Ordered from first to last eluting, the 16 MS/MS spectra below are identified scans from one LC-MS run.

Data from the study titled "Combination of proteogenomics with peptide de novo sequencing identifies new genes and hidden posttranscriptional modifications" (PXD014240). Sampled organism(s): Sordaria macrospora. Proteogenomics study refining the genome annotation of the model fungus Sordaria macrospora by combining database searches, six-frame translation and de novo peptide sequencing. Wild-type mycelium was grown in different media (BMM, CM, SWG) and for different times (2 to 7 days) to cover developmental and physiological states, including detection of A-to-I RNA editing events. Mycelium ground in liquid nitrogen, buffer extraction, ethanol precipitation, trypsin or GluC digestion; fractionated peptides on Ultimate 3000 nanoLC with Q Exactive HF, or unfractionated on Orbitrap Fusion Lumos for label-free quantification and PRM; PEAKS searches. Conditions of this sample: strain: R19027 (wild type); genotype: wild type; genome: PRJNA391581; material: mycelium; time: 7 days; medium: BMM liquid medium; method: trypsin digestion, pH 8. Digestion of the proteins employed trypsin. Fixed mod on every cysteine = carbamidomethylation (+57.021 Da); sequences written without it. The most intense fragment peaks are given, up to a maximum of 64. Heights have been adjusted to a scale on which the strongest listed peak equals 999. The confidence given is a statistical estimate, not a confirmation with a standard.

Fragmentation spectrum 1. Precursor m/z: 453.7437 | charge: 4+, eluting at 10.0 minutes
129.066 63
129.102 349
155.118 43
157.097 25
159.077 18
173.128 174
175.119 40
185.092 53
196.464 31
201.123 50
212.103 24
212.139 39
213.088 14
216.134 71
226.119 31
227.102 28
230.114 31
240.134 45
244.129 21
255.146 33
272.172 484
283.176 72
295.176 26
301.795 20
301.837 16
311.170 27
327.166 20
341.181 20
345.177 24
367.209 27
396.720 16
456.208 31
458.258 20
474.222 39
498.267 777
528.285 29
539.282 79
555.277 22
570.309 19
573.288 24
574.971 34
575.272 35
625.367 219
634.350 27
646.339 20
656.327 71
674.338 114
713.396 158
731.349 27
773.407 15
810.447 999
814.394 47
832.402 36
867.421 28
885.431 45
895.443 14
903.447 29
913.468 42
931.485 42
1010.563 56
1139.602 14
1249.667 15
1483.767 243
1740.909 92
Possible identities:
1. AGTVTDKETVPSKPEPR - 0.99
Precursor mass error: +1.8 ppm
Taxon: Sordaria macrospora
Stretches of unproven order: T5-D6, S12-K13, P14-E15
Annotation: b2 = 129.066, internal PS-28 = 157.097, internal GT = 159.077, internal TV-28 = 173.128, y1 = 175.119, internal PS = 185.092, internal TV = 201.123, b3-18 = 212.103, internal SK = 216.134, internal PE = 227.102, b3 = 230.114, internal DK = 244.129, y2-17 = 255.146, y2 = 272.172, b4-18 = 311.170, internal TDK-18 = 327.166, internal TDK = 345.177, y7-18^2 = 396.720, internal KETV = 458.258, internal TDKE = 474.222, y4 = 498.267, y14^3 = 528.285, internal PSKPE = 539.282, y10^2 = 570.309, y11^2 = 634.350, b7-17 = 656.327, y6 = 713.396, y7 = 810.447, b9-18 = 885.431, b9 = 903.447, y9 = 1010.563, y10 = 1139.602, y13 = 1483.767, y16 = 1740.909

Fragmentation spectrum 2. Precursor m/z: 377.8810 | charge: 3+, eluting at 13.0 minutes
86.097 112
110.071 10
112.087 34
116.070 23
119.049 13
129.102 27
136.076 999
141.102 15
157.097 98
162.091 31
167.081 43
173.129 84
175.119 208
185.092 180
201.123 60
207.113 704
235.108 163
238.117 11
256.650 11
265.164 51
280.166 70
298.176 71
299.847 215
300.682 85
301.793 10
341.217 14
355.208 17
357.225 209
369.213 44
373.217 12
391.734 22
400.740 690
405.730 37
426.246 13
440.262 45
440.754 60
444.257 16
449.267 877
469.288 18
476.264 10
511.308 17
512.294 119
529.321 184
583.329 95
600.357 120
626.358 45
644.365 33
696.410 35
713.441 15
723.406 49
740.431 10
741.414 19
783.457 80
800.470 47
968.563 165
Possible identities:
1. YAPSIAPTRR - 0.99
Precursor mass error: +1.3 ppm
Taxon: Sordaria macrospora
Stretches of unproven order: P7-R9
Annotation: imm(L/I) = 86.097, imm(R-17) = 112.087, imm(Y) = 136.076, internal PS-28 = 157.097, internal PS-18 = 167.081, internal SI-28 = 173.129, y1 = 175.119, internal PS = 185.092, internal SI = 201.123, a2 = 207.113, b2 = 235.108, y4-17^2 = 256.650, y4^2 = 265.164, internal PSI-18 = 280.166, internal PSI = 298.176, y8^3 = 299.847, y5^2 = 300.682, internal PTR = 355.208, y6^2 = 357.225, internal APSI = 369.213, y7-18^2 = 391.734, y7^2 = 400.740, internal APTR = 426.246, y8-18^2 = 440.262, y8-17^2 = 440.754, y8^2 = 449.267, y4-18 = 511.308, y4-17 = 512.294, y4 = 529.321, y5-17 = 583.329, y5 = 600.357, y6-17 = 696.410, y6 = 713.441, y7 = 800.470, y9 = 968.563

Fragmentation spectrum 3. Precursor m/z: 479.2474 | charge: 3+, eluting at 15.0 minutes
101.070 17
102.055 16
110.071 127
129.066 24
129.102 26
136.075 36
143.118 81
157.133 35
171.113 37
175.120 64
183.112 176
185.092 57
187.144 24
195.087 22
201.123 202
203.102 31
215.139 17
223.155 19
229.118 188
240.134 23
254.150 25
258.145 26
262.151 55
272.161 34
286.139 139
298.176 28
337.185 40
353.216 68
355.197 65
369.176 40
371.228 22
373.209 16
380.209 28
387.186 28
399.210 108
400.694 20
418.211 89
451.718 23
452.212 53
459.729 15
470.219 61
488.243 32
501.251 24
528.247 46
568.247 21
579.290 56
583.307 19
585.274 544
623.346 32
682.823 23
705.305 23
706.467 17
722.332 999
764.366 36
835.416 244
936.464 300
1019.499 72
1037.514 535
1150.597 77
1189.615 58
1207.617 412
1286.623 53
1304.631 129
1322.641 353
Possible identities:
1. LDGLTTLHGEHSR - 0.99
Precursor mass error: -0.8 ppm
Taxon: Sordaria macrospora
Stretches of unproven order: L4-T5
Annotation: imm(E) = 102.055, imm(H) = 110.071, internal GL-28 = 143.118, internal GL = 171.113, y1 = 175.120, internal TT-18 = 185.092, internal LT-28 = 187.144, internal HG = 195.087, a2 = 201.123, internal TT = 203.102, internal LT = 215.139, b2 = 229.118, internal GLT-18 = 254.150, a3 = 258.145, y2 = 262.151, internal GLT = 272.161, b3 = 286.139, internal GLTT = 373.209, internal DGLT = 387.186, y3 = 399.210, y7^2 = 418.211, y8-18^2 = 459.729, y4 = 528.247, y5-17 = 568.247, b6-18 = 583.307, y5 = 585.274, y6-17 = 705.305, y6 = 722.332, y7 = 835.416, y8 = 936.464, y10 = 1150.597, y11-18 = 1189.615, y11 = 1207.617, y12-18 = 1304.631, y12 = 1322.641

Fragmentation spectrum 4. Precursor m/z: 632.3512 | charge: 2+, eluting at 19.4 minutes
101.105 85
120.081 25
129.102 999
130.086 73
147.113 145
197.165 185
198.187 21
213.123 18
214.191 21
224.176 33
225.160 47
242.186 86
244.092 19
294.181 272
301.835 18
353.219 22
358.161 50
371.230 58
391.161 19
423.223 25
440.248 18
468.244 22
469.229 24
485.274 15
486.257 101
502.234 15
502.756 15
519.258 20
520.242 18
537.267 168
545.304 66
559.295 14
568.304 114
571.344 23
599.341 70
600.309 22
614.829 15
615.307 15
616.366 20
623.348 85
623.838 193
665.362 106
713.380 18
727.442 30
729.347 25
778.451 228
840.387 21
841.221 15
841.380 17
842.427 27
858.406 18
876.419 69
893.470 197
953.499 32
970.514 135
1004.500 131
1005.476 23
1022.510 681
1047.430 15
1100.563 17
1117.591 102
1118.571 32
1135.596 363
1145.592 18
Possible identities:
1. KIEDLKNEFK - 0.99
Precursor mass error: +0.6 ppm
Taxon: Sordaria macrospora
Stretches of unproven order: none
Annotation: a1 = 101.105, imm(F) = 120.081, y1-18 = 129.102, y1-17 = 130.086, y1 = 147.113, a2 = 214.191, b2-18 = 224.176, b2-17 = 225.160, b2 = 242.186, internal NE = 244.092, y2 = 294.181, b3-18 = 353.219, internal IED = 358.161, b3 = 371.230, internal NEF = 391.161, y3 = 423.223, b4-18 = 468.244, b4-17 = 469.229, internal LKNE = 485.274, b4 = 486.257, y8-18^2 = 502.756, y4-18 = 519.258, y4-17 = 520.242, y4 = 537.267, b9^2 = 559.295, y9^2 = 568.304, a5 = 571.344, b5 = 599.341, parent-18^2 = 623.348, parent-17^2 = 623.838, y5 = 665.362, b6 = 727.442, y6 = 778.451, y7 = 893.470, b8-17 = 953.499, b8 = 970.514, y8-18 = 1004.500, y8-17 = 1005.476, y8 = 1022.510, b9-17 = 1100.563, b9 = 1117.591, y9-17 = 1118.571, y9 = 1135.596

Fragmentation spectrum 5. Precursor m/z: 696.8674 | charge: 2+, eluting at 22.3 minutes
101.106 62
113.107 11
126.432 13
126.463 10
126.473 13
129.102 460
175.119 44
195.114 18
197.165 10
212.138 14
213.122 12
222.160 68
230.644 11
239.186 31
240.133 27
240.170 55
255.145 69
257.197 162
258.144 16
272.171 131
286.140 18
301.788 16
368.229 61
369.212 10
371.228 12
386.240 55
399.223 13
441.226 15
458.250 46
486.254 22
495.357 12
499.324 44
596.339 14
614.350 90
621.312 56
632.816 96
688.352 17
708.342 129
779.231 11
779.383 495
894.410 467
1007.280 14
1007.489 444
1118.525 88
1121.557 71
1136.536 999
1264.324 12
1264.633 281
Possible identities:
1. KKELDASYWPR - 0.99
Precursor mass error: +0.4 ppm
Taxon: Sordaria macrospora
Stretches of unproven order: none
Annotation: a1 = 101.106, y1 = 175.119, b2-18 = 239.186, internal KE-18 = 240.133, b2-17 = 240.170, y2-17 = 255.145, b2 = 257.197, internal KE = 258.144, y2 = 272.171, b3-18 = 368.229, b3-17 = 369.212, internal KEL = 371.228, b3 = 386.240, y3-17 = 441.226, y3 = 458.250, internal KELD = 486.254, b4 = 499.324, b5-18 = 596.339, b5 = 614.350, y4 = 621.312, y10^2 = 632.816, parent-17^2 = 688.352, y5 = 708.342, y6 = 779.383, y7 = 894.410, y8 = 1007.489, y9-18 = 1118.525, b9 = 1121.557, y9 = 1136.536, y10 = 1264.633

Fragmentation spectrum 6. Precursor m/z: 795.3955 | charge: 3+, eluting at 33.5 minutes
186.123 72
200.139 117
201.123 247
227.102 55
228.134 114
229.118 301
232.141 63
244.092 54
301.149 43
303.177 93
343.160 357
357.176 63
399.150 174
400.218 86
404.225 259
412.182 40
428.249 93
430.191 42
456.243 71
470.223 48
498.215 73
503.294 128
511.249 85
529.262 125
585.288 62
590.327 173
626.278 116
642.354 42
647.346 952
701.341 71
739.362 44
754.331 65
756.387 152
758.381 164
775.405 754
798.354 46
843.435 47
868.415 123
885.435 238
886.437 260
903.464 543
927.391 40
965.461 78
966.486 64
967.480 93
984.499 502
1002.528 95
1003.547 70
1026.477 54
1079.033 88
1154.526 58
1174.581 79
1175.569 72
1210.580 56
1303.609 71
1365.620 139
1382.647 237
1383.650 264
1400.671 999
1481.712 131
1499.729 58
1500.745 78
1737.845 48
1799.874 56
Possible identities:
1. VENLEDGKVPEGDVQQGSVTAGR - 0.99
Precursor mass error: +1.3 ppm
Taxon: Sordaria macrospora
Stretches of unproven order: V1-E2, D6-K8, G12-D13, G22-R23
Annotation: internal GK = 186.123, internal NL-28 = 200.139, a2 = 201.123, internal PE = 227.102, internal NL = 228.134, b2 = 229.118, y2 = 232.141, internal EN = 244.092, internal DGK = 301.149, y3 = 303.177, b3 = 343.160, internal ENL = 357.176, internal PEGD = 399.150, internal DGKV = 400.218, y4 = 404.225, a4 = 428.249, internal EDGK = 430.191, b4 = 456.243, internal PEGDV = 498.215, y5 = 503.294, b5 = 585.288, y6 = 590.327, internal PEGDVQ = 626.278, y7 = 647.346, y8-17 = 758.381, y8 = 775.405, b8-17 = 868.415, b8 = 885.435, y9-17 = 886.437, y9 = 903.464, b9-18 = 966.486, b9-17 = 967.480, b9 = 984.499, y10 = 1002.528, y12 = 1174.581, b11 = 1210.580, y13 = 1303.609, b13-17 = 1365.620, b13 = 1382.647, y14-17 = 1383.650, y14 = 1400.671, b14 = 1481.712, y15 = 1499.729, b16 = 1737.845, y18 = 1799.874

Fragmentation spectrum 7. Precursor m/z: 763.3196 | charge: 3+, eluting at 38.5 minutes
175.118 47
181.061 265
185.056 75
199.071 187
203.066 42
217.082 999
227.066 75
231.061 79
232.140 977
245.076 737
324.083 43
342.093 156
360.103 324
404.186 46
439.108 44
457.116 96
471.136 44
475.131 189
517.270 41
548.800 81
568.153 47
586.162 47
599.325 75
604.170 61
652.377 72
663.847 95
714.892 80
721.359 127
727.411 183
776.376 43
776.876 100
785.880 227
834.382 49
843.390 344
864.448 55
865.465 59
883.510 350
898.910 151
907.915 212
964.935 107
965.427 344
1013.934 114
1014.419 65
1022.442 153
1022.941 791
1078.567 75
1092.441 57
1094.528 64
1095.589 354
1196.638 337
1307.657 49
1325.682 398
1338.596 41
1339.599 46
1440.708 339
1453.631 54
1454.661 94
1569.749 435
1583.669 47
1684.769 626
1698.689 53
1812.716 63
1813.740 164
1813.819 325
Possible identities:
1. DEDDEDEDETPDRPLLGDGR - 0.99
Precursor mass error: +0.4 ppm
Taxon: Sordaria macrospora
Stretches of unproven order: D1-E2, P11-D12, P14-L15, G17-D18
Annotation: y1 = 175.118, internal DD-28 = 203.066, a2 = 217.082, b2-18 = 227.066, internal DD = 231.061, y2 = 232.140, b2 = 245.076, b3-18 = 342.093, b3 = 360.103, y4 = 404.186, b4-18 = 457.116, b4 = 475.131, y5 = 517.270, b5-18 = 586.162, b5 = 604.170, y7 = 727.411, y14-18^2 = 776.376, y15-17^2 = 834.382, y8 = 883.510, y17^2 = 964.935, y18-17^2 = 1013.934, y18^2 = 1022.442, y10-17 = 1078.567, y10 = 1095.589, y11 = 1196.638, y12 = 1325.682, y13 = 1440.708, y14 = 1569.749, y15 = 1684.769, y16 = 1813.819

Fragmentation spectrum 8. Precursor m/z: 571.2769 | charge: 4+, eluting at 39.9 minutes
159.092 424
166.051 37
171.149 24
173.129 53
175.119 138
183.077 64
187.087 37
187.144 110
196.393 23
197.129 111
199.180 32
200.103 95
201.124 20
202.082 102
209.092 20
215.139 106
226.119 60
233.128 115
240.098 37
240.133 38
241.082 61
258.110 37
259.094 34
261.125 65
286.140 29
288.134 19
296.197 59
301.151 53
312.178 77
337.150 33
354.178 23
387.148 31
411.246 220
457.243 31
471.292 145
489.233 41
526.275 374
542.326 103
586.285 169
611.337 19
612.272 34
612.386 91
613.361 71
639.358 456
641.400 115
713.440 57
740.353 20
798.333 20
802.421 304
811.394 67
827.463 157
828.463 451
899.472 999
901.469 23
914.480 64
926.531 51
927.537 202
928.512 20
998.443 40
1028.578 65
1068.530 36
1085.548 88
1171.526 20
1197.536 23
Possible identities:
1. AQKEEPQQEEWPYLDVHR - 0.99
Precursor mass error: +0.9 ppm
Taxon: Sordaria macrospora
Stretches of unproven order: A1-Q2, K3-E4, P6-Q7, Q8-E10
Annotation: imm(W) = 159.092, y1 = 175.119, b2-17 = 183.077, b2 = 200.103, internal PQ = 226.119, internal PY-28 = 233.128, internal QE-18 = 240.098, internal EE-18 = 241.082, internal QE = 258.110, internal EE = 259.094, internal PY = 261.125, y2 = 312.178, internal PQQ = 354.178, internal QEE = 387.148, y3 = 411.246, b4 = 457.243, internal PYLD = 489.233, y4 = 526.275, b5 = 586.285, y5 = 639.358, y6 = 802.421, b7 = 811.394, y7 = 899.472, y8-17 = 1068.530, y8 = 1085.548, b10 = 1197.536

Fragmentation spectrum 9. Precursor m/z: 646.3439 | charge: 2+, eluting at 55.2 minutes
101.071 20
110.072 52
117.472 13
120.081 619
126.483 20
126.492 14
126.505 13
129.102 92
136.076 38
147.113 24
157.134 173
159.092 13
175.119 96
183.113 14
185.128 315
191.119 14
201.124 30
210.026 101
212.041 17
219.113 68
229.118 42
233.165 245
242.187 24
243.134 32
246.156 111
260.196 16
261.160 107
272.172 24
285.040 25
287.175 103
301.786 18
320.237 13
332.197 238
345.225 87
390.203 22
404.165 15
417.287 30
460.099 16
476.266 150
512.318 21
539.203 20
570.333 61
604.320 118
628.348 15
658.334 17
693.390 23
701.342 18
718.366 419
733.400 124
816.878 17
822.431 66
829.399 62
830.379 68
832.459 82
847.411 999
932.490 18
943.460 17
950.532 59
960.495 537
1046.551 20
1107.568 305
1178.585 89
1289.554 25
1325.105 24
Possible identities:
1. LAFLENQMVAR - 0.99
Precursor mass error: -1.7 ppm
Taxon: Sordaria macrospora
Stretches of unproven order: L1-A2
Annotation: imm(Q) = 101.071, imm(F) = 120.081, a2 = 157.134, y1 = 175.119, b2 = 185.128, internal AF-28 = 191.119, internal AF = 219.113, internal FL-28 = 233.165, internal LE = 243.134, y2 = 246.156, internal FL = 261.160, b3 = 332.197, y3 = 345.225, internal FLE = 390.203, y4 = 476.266, y5 = 604.320, y6-17 = 701.342, y6 = 718.366, y7-18 = 829.399, y7-17 = 830.379, y7 = 847.411, y8-17 = 943.460, y8 = 960.495, y9 = 1107.568

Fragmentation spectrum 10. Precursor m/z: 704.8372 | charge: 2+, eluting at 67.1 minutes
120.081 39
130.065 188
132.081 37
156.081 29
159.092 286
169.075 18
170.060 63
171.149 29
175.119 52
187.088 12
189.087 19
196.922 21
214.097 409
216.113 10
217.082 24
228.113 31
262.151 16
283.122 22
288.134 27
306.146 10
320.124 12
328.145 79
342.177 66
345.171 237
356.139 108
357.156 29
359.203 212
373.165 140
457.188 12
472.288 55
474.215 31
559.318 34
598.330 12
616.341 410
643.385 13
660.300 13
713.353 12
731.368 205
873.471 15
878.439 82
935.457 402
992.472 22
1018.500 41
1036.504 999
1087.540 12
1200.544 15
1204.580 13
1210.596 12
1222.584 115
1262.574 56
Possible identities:
1. WWTGFDGSLPSR - 0.99
Precursor mass error: +1.9 ppm
Taxon: Sordaria macrospora
Stretches of unproven order: none
Annotation: imm(F) = 120.081, imm(W) = 159.092, y1 = 175.119, y2 = 262.151, internal WT = 288.134, internal TGF = 306.146, internal GFD = 320.124, y3-17 = 342.177, a2 = 345.171, y3 = 359.203, b2 = 373.165, y4 = 472.288, b3 = 474.215, y5 = 559.318, y6-18 = 598.330, y6 = 616.341, y7-18 = 713.353, y7 = 731.368, y8 = 878.439, y9 = 935.457, y10-18 = 1018.500, y10 = 1036.504, y11-18 = 1204.580, y11 = 1222.584

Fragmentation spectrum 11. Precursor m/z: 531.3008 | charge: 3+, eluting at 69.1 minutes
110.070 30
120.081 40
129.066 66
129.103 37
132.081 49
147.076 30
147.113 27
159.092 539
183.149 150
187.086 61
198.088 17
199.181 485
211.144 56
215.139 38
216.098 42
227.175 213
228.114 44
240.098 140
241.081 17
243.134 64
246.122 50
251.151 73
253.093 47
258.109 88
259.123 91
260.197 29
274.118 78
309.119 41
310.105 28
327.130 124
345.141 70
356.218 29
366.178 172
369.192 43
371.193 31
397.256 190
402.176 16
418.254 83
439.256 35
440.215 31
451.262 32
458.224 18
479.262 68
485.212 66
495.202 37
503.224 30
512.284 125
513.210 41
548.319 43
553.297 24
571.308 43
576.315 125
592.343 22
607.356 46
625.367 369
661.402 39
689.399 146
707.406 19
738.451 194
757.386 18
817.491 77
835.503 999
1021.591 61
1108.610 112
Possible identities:
1. LLEQSWPILDHLK - 0.99
Precursor mass error: +2.3 ppm
Taxon: Sordaria macrospora
Stretches of unproven order: none
Annotation: imm(H) = 110.070, y1-18 = 129.103, y1 = 147.113, imm(W) = 159.092, internal PI-28 = 183.149, internal QS-18 = 198.088, a2 = 199.181, internal PI = 211.144, internal LE-28 = 215.139, internal QS = 216.098, b2 = 227.175, internal EQ-18 = 240.098, internal LE = 243.134, internal SW-28 = 246.122, internal HL = 251.151, internal DH = 253.093, internal EQ = 258.109, y2 = 260.197, internal SW = 274.118, internal EQS-18 = 327.130, internal EQS = 345.141, b3 = 356.218, internal LDH = 366.178, internal LEQ = 371.193, y3 = 397.256, internal QSW = 402.176, y7^2 = 418.254, internal PILD = 439.256, internal LEQS = 458.224, internal ILDH = 479.262, y4 = 512.284, b5-18 = 553.297, b5 = 571.308, internal PILDH = 576.315, y5-18 = 607.356, y5 = 625.367, internal PILDHL = 689.399, y6 = 738.451, b6 = 757.386, y7-18 = 817.491, y7 = 835.503, y8 = 1021.591, y9 = 1108.610

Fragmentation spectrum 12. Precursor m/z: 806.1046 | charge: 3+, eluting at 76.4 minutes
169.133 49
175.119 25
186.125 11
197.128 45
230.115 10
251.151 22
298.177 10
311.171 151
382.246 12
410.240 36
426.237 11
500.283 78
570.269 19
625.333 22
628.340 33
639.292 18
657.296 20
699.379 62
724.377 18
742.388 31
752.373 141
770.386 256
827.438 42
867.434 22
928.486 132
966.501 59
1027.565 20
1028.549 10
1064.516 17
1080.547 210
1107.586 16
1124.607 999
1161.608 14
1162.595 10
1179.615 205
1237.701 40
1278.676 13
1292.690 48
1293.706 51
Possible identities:
1. HLGFDSIPVNVIPVTQAQPVER - 0.99
Precursor mass error: +0.4 ppm
Taxon: Sordaria macrospora
Stretches of unproven order: H1-L2, G3-D5, P19-E21
Annotation: internal PV-28 = 169.133, y1 = 175.119, internal PV = 197.128, internal TQ = 230.115, b2 = 251.151, internal SIP = 298.177, internal PVN = 311.171, internal PVNV = 410.240, internal PVTQ = 426.237, y4 = 500.283, b5 = 570.269, internal PVTQAQ = 625.333, y5 = 628.340, b6-18 = 639.292, b6 = 657.296, y6 = 699.379, a7 = 742.388, b7-18 = 752.373, b7 = 770.386, y7 = 827.438, b8 = 867.434, y8 = 928.486, b9 = 966.501, y9 = 1027.565, b10 = 1080.547, y10-17 = 1107.586, y10 = 1124.607, b11-18 = 1161.608, b11-17 = 1162.595, b11 = 1179.615, y11 = 1237.701, b12 = 1292.690

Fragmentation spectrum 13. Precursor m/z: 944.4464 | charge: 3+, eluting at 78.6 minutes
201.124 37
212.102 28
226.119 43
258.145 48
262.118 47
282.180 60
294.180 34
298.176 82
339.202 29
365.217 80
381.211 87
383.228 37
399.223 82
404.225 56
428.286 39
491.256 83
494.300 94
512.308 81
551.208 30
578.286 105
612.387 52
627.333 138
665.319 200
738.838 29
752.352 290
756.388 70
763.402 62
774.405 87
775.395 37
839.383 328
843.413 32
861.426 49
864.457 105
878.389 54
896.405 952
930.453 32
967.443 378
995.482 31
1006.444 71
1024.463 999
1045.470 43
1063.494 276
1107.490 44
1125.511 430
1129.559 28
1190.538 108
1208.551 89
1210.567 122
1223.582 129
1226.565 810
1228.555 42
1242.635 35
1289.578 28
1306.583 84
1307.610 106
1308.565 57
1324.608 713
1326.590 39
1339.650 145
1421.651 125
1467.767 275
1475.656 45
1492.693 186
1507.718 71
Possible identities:
1. SPITLDFSSDFNPAITTGAGSSSSSTQR - 0.99
Precursor mass error: -2.9 ppm
Taxon: Sordaria macrospora
Stretches of unproven order: S1-I3, S9-D10, T26-R28
Annotation: internal NP = 212.102, internal FN = 262.118, internal PAI = 282.180, b3 = 298.176, b4-18 = 381.211, internal PAIT = 383.228, b4 = 399.223, y3 = 404.225, y4 = 491.256, b5-18 = 494.300, b5 = 512.308, y5 = 578.286, b6 = 627.333, y6 = 665.319, y7 = 752.352, b7-18 = 756.388, b7 = 774.405, y8 = 839.383, b8 = 861.426, y9-18 = 878.389, y9 = 896.405, b9-18 = 930.453, y10 = 967.443, y11-18 = 1006.444, y11 = 1024.463, b10 = 1063.494, y12 = 1125.511, y13-18 = 1208.551, b11 = 1210.567, y13 = 1226.565, b12-18 = 1306.583, b12 = 1324.608, y14 = 1339.650, b13 = 1421.651, b14-17 = 1475.656, b14 = 1492.693, y16 = 1507.718

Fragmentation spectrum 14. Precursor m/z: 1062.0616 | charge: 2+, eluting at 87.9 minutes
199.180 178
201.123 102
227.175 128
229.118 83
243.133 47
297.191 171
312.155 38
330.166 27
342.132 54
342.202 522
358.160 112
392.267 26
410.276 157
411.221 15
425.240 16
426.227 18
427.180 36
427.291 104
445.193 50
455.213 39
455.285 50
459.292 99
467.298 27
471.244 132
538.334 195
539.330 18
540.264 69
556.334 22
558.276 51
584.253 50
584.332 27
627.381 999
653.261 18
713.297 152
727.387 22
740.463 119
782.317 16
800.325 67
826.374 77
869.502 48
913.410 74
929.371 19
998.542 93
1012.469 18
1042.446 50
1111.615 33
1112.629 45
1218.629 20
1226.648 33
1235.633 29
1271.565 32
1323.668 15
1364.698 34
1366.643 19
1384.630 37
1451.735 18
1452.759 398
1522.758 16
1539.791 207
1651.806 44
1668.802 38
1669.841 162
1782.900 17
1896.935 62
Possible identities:
1. IIDIESPEDLEEIPAKLGAA - 0.99
Precursor mass error: +1.9 ppm
Taxon: Sordaria macrospora
Stretches of unproven order: P7-E8, P14-A15, K16-A20
Annotation: a2 = 199.180, internal ID-28 = 201.123, b2 = 227.175, internal ID = 229.118, internal IE = 243.133, internal PAK = 297.191, internal IES-18 = 312.155, internal IES = 330.166, b3 = 342.202, internal DIE = 358.160, internal IPAK = 410.276, internal EIPA = 411.221, a4 = 427.291, internal DIES = 445.193, internal PEDL = 455.213, b4 = 455.285, y5 = 459.292, internal PAKLG = 467.298, internal IDIE = 471.244, internal PAKLGA = 538.334, a5 = 556.334, internal PEDLE = 584.253, b5 = 584.332, y7 = 627.381, internal PEDLEE = 713.297, y8 = 740.463, y9 = 869.502, y10 = 998.542, b9 = 1012.469, y11 = 1111.615, y12 = 1226.648, y14 = 1452.759, y15-17 = 1522.758, y15 = 1539.791, y16-17 = 1651.806, y16 = 1668.802, y18 = 1896.935

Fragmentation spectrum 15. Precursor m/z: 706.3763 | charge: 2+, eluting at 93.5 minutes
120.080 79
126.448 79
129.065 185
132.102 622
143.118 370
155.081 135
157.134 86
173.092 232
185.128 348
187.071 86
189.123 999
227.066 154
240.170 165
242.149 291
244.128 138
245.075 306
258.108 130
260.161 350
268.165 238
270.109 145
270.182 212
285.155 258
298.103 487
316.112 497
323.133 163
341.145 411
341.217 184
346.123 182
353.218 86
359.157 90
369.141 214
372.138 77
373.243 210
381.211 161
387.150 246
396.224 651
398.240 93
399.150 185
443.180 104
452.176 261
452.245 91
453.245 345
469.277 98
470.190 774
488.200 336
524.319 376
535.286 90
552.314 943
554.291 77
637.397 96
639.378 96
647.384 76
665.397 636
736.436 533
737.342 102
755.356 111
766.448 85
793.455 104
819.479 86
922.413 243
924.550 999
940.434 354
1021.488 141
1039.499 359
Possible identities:
1. EDAATPGIQGVLAGL - 0.99
Precursor mass error: +1.8 ppm
Taxon: Sordaria macrospora
Stretches of unproven order: E1-D2, P6-I8, Q9-G10
Annotation: internal AG = 129.065, y1 = 132.102, internal PG = 155.081, internal LA-28 = 157.134, internal AT = 173.092, internal LA = 185.128, internal DA = 187.071, y2 = 189.123, b2-18 = 227.066, y3-18 = 242.149, internal AAT = 244.128, b2 = 245.075, internal DAA = 258.108, y3 = 260.161, internal PGI = 268.165, internal GVL = 270.182, internal QGV = 285.155, b3-18 = 298.103, b3 = 316.112, internal GVLA = 341.217, a4 = 359.157, b4-18 = 369.141, y4 = 373.243, b4 = 387.150, internal PGIQ = 396.224, internal IQGV = 398.240, internal PGIQG = 453.245, b5-18 = 470.190, b5 = 488.200, internal PGIQGV = 552.314, b8-18 = 737.342, b8 = 755.356, b10-18 = 922.413, y10 = 924.550, b10 = 940.434, b11-18 = 1021.488, b11 = 1039.499

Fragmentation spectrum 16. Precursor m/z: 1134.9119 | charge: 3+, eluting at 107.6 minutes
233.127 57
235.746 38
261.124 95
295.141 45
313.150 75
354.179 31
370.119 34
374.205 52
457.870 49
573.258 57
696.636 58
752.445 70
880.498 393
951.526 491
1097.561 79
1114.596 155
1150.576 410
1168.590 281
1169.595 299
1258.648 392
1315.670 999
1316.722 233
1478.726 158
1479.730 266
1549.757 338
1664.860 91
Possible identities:
1. FAGLEHLDLTAPNTPYIAYGGSYAGAFVAFLR - 0.90
Precursor mass error: +1.6 ppm
Taxon: Sordaria macrospora
Stretches of unproven order: F1-T10, P12-I17, G21-S22, G25-A26, F27-R32
Annotation: internal PY-28 = 233.127, internal PY = 261.124, internal PNT = 313.150, internal PYI = 374.205, internal PNTPY = 573.258, y6 = 752.445, y8 = 880.498, y9 = 951.526, b10 = 1097.561, y10 = 1114.596, b11-18 = 1150.576, b11 = 1168.590, b11 M+1 = 1169.595, y12 = 1258.648, y13 = 1315.670, y14 = 1478.726, y14 M+1 = 1479.730, y15 = 1549.757